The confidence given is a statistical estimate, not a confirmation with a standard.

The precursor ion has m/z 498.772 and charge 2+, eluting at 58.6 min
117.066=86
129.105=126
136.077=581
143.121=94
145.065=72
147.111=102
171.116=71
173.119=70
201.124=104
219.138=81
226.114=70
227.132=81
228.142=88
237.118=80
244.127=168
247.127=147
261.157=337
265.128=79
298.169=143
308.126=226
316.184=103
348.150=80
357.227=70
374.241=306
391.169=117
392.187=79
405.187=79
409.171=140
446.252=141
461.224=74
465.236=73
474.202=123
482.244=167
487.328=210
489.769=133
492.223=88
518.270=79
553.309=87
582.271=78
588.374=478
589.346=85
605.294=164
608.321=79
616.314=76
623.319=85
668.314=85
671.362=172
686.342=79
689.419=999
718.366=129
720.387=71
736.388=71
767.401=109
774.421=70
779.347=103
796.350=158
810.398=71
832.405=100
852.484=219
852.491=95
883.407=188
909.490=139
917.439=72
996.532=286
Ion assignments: 147.11 y1, 261.16 y2, 374.24 y3, 487.33 y4, 588.37 y5, 689.42 y6, 852.48 y7, 909.49 y8, 308.13 b3, 409.17 b4, 736.39 b7, 244.13 y2-NH3, 446.25 y8-H2O++, 391.17 b4-H2O, 605.29 b6-H2O, 718.37 b7-H2O, 117.07 a2, 489.77 prec-H2O++, 996.53 prec, 316.18 int(TTI), 136.08 Imm-Y
Best hit: SGYTTIINK (confidence 0.99)
Theoretical neutral mass: 995.5288 Da
Share of listed intensity explained: 56%
Neutral mass: 995.529 Da

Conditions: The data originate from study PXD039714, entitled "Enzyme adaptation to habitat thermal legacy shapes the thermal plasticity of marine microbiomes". Digestion: trypsin. Acquired on TripleTOF 5600.